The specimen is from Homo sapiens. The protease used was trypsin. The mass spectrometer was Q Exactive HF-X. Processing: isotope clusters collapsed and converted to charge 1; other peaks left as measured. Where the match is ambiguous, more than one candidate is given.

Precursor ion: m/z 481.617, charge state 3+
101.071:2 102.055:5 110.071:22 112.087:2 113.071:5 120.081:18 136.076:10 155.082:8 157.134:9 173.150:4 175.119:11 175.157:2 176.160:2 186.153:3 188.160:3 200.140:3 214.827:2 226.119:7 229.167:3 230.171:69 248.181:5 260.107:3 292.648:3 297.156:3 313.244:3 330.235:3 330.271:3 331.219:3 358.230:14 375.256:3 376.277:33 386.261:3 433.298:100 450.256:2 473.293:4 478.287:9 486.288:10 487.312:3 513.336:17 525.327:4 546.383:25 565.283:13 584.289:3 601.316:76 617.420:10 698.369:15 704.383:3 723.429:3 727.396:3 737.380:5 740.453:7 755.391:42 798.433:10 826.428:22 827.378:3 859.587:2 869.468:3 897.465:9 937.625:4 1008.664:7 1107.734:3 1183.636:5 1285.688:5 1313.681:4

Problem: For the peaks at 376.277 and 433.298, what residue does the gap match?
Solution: Between the peaks lies a gap of 57.021, matching glycine (G), for which the residue mass is 57.021.

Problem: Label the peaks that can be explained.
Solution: 101.071 is Imm-Q | 155.082 is internal PG | 226.119 is internal PGA | 230.171 is cleaved tag | 297.156 is internal PGAA | 330.235 is a1 | 358.230 is b1 | 376.277 is y1 | 433.298 is y2 | 486.288 is b2 | 546.383 is y3 | 584.289 is b3-NH3 | 601.316 is b3 | 617.420 is y4 | 698.369 is b4 | 727.396 is a5 | 737.380 is b5-H2O | 755.391 is b5 | 798.433 is a6 | 826.428 is b6 | 869.468 is a7 | 897.465 is b7

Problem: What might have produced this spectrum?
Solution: [TMT6plex]-QQDPGAALGK[TMT6plex] (99%)

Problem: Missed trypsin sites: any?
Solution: Zero missed sites.

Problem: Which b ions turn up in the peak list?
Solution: b1, b2, b3, b4, b5, b6 and b7.

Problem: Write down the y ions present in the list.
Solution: y1, y2, y3 and y4.

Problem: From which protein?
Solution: Acyl-CoA synthetase short-chain family member 3, mitochondrial (ACSS3, Q9H6R3), residues 402 to 411.